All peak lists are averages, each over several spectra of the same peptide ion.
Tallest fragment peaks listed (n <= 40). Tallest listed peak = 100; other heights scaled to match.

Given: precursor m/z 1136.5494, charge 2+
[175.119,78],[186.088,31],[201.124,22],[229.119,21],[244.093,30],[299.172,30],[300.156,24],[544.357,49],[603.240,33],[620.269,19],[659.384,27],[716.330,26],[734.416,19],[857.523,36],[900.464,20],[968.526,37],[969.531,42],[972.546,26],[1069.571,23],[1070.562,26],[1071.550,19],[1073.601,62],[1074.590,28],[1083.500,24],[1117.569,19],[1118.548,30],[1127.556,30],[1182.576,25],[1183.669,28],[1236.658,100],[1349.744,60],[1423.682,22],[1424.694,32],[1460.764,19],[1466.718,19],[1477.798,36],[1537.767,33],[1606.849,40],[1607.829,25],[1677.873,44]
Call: GMDQYAEQLYTDVVDLQKR
Probability: 0.99
Molecular formula: C98H154N26O34S | Calculated monoisotopic mass: 2271.0841 Da | Source protein: Iron uptake system component EfeO (efeO, P0AB24) | Residues: 231-249 | Protein's organism: Escherichia coli | Stretches of unproven order: G1-Y5, L16-K18
Marked peaks: [(175.119, "y(1)"), (201.124, "int. DL-CO"), (229.119, "int. DL"), (244.093, "int. DQ"), (544.357, "y(4)"), (659.384, "y(5)"), (857.523, "y(7)"), (972.546, "y(8)"), (1073.601, "y(9)"), (1074.590, "y(9) 13C"), (1127.556, "precursor-H2O²⁺"), (1236.658, "y(10)"), (1349.744, "y(11)"), (1460.764, "y(12)-NH3"), (1477.798, "y(12)"), (1606.849, "y(13)"), (1607.829, "y(13) 13C"), (1677.873, "y(14)")]

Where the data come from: The sample was prepared from Escherichia coli. These are HCD spectra.